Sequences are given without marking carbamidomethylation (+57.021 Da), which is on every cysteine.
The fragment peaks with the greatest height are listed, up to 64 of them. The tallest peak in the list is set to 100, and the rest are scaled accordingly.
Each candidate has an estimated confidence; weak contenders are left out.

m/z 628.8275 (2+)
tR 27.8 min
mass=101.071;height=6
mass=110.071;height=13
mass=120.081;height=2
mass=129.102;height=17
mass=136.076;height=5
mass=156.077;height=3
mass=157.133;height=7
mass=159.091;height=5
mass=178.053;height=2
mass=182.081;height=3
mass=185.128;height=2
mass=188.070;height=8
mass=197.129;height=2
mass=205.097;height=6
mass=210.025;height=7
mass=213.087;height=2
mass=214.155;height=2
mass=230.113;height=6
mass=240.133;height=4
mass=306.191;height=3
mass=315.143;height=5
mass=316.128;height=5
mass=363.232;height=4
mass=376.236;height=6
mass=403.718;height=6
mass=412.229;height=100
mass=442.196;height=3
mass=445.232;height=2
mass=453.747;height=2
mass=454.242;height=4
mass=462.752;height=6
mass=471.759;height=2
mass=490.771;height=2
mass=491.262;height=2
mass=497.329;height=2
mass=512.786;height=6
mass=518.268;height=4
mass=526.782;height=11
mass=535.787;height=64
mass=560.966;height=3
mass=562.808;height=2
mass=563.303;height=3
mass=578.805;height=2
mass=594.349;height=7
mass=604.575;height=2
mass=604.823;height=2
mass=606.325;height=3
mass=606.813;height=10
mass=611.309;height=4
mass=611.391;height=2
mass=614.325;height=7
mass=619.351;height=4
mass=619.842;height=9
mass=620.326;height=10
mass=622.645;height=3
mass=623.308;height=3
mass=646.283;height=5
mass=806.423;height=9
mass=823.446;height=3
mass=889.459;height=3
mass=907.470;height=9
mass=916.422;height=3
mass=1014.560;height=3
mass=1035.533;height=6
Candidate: AIRRNPDTQW
Confidence: 99%
Other contenders: none close
Modifications: none; Formula: C54H85N19O16; Monoisotopic mass: 1255.6422 Da; Mass error: -1.4 ppm; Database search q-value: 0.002; Organism: Homo sapiens; Measured neutral mass: 1255.640 Da; Cleavage: one end was not made by the enzyme
Peak labels: immonium Q at 101.07, a2 at 157.13, immonium W at 159.09, b2 at 185.13, y1 at 205.10, internal PD at 213.09, internal TQ at 230.11, b5++ at 306.19, y2-H2O at 315.14, y2-NH3 at 316.13, b7-NH3++ at 403.72, b7++ at 412.23, b8-H2O++ at 453.75, b8-NH3++ at 454.24, b8++ at 462.75, b4 at 497.33, b9-NH3++ at 518.27, b9++ at 526.78, b5-NH3 at 594.35, y5 at 646.28, b7-NH3 at 806.42, b7 at 823.45, b8-NH3 at 907.47, y7 at 916.42, b9-NH3 at 1035.53

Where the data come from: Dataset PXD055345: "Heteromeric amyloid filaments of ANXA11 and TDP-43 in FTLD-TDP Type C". The sample was taken from Homo sapiens. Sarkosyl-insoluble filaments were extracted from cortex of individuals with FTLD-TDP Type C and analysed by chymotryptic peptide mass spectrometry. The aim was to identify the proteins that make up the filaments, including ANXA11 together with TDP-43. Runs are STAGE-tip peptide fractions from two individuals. Sample conditions: material: prefrontal cortex, sarkosyl-insoluble filament extract; clinical group: FTLD-TDP type C; extract: sarkosyl-insoluble, chymotrypsin digest; fraction: 2. For digestion, chymotrypsin was used. Fragmentation by HCD; spectra measured on Q Exactive Plus.